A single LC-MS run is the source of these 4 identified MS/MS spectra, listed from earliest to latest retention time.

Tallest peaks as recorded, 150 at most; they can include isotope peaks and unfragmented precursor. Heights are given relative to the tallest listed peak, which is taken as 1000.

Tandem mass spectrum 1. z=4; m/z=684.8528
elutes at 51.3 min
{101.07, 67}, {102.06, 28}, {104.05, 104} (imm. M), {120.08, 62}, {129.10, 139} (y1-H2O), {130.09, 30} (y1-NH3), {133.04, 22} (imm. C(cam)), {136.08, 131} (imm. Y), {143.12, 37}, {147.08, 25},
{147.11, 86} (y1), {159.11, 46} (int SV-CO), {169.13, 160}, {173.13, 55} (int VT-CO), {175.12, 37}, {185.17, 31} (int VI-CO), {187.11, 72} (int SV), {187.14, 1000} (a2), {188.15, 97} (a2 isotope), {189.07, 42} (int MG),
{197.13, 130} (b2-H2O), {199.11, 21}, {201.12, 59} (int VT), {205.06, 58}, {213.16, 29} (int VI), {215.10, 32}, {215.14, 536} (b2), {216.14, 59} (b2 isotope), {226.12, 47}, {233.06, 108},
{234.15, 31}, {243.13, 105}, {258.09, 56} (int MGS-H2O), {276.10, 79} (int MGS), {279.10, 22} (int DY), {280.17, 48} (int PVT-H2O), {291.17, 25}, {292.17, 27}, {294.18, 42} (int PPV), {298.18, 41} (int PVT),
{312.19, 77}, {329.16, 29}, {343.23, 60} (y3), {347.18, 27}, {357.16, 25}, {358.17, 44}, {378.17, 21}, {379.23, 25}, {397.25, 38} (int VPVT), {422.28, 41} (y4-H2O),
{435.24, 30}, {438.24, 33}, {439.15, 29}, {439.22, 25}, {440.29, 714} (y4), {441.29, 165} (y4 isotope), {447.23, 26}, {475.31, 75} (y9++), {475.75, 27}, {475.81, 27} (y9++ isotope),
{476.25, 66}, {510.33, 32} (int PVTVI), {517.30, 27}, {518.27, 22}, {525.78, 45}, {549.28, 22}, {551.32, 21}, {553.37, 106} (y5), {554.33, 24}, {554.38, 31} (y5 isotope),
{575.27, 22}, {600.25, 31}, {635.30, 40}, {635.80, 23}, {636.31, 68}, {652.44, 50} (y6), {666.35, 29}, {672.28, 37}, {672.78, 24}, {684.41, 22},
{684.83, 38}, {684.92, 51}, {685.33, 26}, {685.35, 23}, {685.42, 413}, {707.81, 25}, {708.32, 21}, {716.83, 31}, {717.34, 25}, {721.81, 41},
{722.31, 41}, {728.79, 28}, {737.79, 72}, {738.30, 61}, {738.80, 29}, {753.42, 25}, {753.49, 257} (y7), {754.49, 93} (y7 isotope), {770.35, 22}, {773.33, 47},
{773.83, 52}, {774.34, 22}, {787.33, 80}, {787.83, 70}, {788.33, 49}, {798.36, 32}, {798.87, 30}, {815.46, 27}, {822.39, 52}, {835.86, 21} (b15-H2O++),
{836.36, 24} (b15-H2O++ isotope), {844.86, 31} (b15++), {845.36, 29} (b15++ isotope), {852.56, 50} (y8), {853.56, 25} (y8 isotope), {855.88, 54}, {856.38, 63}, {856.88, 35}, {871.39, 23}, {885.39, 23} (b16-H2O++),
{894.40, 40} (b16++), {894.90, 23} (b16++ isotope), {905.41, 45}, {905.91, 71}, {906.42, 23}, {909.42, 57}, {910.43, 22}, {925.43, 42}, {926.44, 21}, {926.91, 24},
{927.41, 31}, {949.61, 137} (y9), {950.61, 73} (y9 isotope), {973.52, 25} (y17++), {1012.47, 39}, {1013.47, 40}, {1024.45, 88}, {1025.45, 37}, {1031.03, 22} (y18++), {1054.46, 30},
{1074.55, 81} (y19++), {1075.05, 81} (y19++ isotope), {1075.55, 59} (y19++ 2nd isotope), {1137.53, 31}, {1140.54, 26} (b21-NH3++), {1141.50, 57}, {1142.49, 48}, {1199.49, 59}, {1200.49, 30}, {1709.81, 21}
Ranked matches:
1. TLMGSVSDYC(cam)VHHSNVPVTVIPPVK, probability 99%
Calculated mass: 2735.3775 Da | Precursor mass error: +1.7 ppm | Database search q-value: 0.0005

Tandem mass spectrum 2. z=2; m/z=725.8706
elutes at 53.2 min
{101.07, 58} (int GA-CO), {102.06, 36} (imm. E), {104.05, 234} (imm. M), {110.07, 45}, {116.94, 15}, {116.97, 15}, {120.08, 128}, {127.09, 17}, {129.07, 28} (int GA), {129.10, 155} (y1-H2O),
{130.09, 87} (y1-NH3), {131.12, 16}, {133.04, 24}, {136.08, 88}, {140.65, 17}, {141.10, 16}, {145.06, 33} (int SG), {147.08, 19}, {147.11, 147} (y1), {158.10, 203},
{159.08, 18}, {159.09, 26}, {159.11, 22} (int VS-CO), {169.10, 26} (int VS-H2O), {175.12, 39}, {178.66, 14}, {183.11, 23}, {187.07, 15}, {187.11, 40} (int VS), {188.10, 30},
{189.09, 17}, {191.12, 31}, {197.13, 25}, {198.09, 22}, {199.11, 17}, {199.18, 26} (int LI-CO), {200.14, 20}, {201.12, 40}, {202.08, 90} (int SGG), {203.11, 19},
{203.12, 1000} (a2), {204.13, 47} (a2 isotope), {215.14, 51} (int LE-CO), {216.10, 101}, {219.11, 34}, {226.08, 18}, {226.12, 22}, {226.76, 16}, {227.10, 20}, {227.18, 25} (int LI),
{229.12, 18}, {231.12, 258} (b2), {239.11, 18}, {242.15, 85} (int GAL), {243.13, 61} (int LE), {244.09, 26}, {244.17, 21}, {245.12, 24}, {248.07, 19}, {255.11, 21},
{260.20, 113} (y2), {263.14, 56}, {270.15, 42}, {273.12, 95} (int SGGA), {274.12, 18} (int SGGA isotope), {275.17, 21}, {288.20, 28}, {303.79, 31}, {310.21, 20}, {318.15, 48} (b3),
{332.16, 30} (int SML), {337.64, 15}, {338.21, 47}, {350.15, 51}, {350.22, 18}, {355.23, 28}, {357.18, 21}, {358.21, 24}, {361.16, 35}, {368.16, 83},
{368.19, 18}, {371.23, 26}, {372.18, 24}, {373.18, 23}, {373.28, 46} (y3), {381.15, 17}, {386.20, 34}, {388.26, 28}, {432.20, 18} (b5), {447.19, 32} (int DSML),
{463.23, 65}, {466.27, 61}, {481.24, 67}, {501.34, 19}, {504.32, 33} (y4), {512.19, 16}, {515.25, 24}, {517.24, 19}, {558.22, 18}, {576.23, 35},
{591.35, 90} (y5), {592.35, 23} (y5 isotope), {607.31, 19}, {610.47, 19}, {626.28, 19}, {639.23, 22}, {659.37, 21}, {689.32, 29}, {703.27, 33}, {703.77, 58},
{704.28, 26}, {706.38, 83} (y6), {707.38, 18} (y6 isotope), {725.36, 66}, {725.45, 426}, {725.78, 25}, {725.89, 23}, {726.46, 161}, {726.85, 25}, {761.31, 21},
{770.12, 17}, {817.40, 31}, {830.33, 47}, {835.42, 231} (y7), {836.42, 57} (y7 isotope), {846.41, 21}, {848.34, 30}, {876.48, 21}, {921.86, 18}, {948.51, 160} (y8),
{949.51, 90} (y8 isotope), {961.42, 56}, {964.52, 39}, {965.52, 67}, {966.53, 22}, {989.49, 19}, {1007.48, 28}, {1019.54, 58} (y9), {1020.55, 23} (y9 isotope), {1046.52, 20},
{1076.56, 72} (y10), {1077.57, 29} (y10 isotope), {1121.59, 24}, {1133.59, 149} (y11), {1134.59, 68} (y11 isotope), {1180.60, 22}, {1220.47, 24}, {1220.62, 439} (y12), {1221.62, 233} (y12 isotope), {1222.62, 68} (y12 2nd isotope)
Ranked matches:
1. MVSGGALEDSMLIK, probability 99%
Calculated mass: 1449.7207 Da | Precursor mass error: +4.1 ppm | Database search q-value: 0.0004

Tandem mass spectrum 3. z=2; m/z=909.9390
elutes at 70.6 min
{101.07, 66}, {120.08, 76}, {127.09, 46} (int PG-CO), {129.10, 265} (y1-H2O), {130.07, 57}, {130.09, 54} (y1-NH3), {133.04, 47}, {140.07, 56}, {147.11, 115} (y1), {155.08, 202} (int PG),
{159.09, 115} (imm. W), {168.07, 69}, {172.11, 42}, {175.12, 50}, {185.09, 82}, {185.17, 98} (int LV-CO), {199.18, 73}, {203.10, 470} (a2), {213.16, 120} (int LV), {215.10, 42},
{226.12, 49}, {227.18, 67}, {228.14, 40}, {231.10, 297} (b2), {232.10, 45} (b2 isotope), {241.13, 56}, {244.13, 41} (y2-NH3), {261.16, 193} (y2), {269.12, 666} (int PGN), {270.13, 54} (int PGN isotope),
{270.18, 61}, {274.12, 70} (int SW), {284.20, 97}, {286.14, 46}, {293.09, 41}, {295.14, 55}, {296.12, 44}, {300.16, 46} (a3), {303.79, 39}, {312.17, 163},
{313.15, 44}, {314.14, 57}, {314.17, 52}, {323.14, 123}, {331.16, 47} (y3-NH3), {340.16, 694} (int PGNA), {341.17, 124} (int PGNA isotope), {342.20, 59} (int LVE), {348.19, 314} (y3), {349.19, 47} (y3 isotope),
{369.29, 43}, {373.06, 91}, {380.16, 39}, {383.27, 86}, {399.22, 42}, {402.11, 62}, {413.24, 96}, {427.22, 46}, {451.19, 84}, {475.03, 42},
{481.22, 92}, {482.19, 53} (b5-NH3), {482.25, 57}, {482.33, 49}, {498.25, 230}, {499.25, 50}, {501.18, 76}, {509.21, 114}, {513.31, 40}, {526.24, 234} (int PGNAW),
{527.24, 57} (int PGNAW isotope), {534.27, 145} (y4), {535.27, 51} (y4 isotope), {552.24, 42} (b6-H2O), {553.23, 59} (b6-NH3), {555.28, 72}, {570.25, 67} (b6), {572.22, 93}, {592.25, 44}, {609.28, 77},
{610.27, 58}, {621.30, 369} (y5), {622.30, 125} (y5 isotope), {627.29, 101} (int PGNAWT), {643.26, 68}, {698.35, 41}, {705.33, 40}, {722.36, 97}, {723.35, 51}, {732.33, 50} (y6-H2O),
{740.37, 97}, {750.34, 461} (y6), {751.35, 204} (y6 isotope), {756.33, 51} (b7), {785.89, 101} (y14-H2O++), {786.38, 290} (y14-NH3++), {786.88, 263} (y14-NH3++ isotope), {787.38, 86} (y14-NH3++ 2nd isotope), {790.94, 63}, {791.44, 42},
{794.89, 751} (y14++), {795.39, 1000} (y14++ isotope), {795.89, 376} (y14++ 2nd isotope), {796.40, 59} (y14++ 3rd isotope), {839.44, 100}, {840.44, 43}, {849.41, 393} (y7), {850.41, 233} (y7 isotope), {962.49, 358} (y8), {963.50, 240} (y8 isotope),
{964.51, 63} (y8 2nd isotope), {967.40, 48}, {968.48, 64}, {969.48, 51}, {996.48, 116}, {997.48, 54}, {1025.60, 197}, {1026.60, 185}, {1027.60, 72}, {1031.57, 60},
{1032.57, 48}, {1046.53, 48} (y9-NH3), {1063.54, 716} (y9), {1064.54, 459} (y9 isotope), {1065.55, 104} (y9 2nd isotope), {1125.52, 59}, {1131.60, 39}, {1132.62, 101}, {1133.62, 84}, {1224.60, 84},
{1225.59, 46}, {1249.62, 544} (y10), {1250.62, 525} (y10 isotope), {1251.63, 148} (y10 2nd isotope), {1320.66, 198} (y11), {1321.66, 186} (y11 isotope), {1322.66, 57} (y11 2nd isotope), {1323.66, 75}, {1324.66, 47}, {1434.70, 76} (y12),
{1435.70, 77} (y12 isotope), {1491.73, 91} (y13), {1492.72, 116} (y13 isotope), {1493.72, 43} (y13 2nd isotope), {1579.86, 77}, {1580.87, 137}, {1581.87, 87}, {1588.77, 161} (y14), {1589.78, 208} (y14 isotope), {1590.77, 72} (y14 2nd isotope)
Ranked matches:
1. TEPGNAWTLVESWSNK, probability 99%
Calculated mass: 1817.8584 Da | Precursor mass error: +2.8 ppm | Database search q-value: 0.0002
Likely also present: ILGLVVVEPC(cam)TATATFK/2 at m/z 910.01, with b2 (227.18); b3 (284.20); y9 (996.48); y10 (1125.52); y11 (1224.60); y12 (1323.66)

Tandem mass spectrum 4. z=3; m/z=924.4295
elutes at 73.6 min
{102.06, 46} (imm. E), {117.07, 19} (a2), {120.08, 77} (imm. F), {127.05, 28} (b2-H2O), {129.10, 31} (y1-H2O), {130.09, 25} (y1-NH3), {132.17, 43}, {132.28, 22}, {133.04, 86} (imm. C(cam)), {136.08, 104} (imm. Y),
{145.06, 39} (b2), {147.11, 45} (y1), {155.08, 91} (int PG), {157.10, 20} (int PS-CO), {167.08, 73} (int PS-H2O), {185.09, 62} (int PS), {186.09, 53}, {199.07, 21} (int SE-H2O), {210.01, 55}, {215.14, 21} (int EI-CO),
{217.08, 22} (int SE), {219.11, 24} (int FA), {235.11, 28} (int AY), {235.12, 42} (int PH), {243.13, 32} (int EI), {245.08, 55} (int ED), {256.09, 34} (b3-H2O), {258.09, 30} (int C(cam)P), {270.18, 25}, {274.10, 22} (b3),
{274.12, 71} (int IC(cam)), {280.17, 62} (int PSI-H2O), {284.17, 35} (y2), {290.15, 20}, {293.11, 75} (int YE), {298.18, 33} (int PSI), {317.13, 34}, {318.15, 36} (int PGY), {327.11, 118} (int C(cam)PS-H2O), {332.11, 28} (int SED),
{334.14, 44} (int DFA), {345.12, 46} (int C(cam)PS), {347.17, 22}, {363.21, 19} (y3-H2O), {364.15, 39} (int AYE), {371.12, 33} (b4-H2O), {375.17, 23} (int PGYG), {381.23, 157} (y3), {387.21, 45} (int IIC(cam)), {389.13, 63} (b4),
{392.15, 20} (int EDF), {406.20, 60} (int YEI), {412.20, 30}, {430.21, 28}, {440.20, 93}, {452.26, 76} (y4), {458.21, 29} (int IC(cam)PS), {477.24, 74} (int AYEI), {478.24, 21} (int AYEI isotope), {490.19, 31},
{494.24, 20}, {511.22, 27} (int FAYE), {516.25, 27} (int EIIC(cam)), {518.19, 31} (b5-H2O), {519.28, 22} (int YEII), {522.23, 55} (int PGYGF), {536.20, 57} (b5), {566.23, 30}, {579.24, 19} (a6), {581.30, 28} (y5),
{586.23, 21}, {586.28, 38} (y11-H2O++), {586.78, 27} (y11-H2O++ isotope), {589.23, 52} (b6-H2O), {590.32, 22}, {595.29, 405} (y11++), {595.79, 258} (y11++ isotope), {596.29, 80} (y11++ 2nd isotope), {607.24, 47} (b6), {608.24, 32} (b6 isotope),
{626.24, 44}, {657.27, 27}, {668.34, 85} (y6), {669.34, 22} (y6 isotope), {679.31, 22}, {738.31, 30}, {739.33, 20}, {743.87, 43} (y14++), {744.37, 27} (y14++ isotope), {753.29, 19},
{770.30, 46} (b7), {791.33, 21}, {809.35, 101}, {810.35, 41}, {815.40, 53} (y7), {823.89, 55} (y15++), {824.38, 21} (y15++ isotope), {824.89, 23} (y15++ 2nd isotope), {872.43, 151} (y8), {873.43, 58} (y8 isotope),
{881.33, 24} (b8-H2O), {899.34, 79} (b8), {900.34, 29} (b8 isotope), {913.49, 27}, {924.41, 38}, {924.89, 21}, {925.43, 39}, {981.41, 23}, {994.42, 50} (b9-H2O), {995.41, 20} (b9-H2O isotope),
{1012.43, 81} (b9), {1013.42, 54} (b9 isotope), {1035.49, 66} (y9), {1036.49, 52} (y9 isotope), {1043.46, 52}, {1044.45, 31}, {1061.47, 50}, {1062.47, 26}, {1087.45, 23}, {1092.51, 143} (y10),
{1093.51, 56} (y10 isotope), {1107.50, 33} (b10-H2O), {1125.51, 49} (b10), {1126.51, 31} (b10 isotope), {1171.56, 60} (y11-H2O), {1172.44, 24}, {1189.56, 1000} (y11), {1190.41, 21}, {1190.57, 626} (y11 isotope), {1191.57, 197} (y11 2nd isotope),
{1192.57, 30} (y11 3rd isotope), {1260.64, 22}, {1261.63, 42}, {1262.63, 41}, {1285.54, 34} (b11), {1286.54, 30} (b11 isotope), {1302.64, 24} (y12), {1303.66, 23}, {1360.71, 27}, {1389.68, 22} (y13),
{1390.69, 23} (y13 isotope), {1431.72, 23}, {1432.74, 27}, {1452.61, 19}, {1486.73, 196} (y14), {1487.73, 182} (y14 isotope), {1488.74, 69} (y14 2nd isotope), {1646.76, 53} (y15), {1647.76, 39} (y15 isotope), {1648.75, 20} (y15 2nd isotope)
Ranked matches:
1. GSEDFAYEIIC(cam)PSIPGYGFSEAPHK, probability 99%
Calculated mass: 2770.2585 Da | Precursor mass error: +3.0 ppm | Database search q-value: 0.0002

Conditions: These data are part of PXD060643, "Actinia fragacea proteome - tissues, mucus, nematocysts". Species of origin: Actinia fragacea. Conditions of this sample: extract: SDT buffer protein extract, trypsin digest. Proteolysis: trypsin. Run on Q Exactive HF, fragmented with HCD.